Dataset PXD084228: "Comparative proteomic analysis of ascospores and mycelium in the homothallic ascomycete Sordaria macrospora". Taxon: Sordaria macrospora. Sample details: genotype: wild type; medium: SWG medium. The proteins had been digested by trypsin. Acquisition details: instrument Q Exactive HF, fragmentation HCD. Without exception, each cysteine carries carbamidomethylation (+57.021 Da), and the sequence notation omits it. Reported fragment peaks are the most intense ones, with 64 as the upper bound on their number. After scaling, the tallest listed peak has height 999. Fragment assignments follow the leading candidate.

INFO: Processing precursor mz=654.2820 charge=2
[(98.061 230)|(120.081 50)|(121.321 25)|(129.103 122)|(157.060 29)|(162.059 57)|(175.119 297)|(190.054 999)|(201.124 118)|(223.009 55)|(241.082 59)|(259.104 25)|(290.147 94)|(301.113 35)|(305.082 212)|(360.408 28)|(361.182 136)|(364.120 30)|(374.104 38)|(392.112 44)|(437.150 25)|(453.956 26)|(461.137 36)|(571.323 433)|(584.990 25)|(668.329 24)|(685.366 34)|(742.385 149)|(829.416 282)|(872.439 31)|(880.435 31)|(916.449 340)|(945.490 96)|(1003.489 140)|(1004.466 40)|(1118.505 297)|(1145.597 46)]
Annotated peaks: [(175.12, "y1"), (290.15, "y2"), (361.18, "y3"), (571.32, "y5"), (685.37, "y6"), (742.39, "y7"), (829.42, "y8"), (916.45, "y9"), (1003.49, "y10"), (1118.51, "y11"), (190.05, "b1"), (305.08, "b2"), (392.11, "b3"), (668.33, "y6-NH3"), (241.08, "b2-CH4SO"), (374.10, "b3-H2O"), (461.14, "b4-H2O"), (162.06, "a1"), (364.12, "a3"), (259.10, "internal SGN")]
Top hit: (+42.01)-M(+15.99)DSSSGNPLADR
Confidence: near certain, 99%
Mods: acetylation on the N-terminus and oxidation on M1 | Monoisotopic mass: 1306.5459 Da | Matched intensity: 79% | Protein: Uncharacterized protein (SMACR_05899, A0A8S8ZU42) | Residues: 1-12 | Neutral mass: 1306.549 Da | Residues the ladder does not order: P8-L9